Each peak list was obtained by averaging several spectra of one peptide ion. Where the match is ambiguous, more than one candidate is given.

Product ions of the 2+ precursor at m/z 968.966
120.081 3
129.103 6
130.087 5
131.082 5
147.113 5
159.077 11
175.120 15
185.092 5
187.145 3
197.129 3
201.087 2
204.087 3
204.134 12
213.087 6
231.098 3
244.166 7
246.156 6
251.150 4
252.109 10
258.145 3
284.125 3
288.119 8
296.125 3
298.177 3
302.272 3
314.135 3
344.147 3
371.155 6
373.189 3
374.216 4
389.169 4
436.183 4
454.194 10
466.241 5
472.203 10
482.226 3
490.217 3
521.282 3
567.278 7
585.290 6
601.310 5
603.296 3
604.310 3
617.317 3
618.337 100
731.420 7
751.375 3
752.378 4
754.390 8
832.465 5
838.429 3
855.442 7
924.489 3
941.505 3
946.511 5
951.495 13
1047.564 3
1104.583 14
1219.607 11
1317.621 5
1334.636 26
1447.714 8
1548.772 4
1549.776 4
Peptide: SAETTLN[+0.9840]N[+0.9840]GTNTIPFQAR - 0.99
Chemical formula: C81H129N23O32 | Intensity explained: 66% | Cleavages seen: 16 of 17 | Residues the ladder does not order: S1-A2
Fragment assignments:
175.120 → y1 +R
246.156 → y2 +A
374.216 → y3 +Q
521.282 → y4 +F
618.337 → y5 +P
731.420 → y6 +I
832.465 → y7 +T
946.511 → y8 +N
1047.564 → y9 +T
1104.583 → y10 +G
1219.607 → y11 +N[+0.9840]
1334.636 → y12 +N[+0.9840]
1447.714 → y13 +L
1548.772 → y14 +T
159.077 → b2 +SA
288.119 → b3 +E
389.169 → b4 +T
490.217 → b5 +T
603.296 → b6 +L
601.310 → y5-17
1317.621 → y12-17
371.155 → b4-18
472.203 → b5-18
585.290 → b6-18
131.082 → a2
201.087 → internal-AE
213.087 → internal-ET-18
231.098 → internal-ET
344.147 → internal-LN[+0.9840]N[+0.9840]
373.189 → internal-PFQ
120.081 → Imm-F
1549.776 → y14 M+1

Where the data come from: The sample derives from Escherichia coli. MS2 fragmentation method: HCD.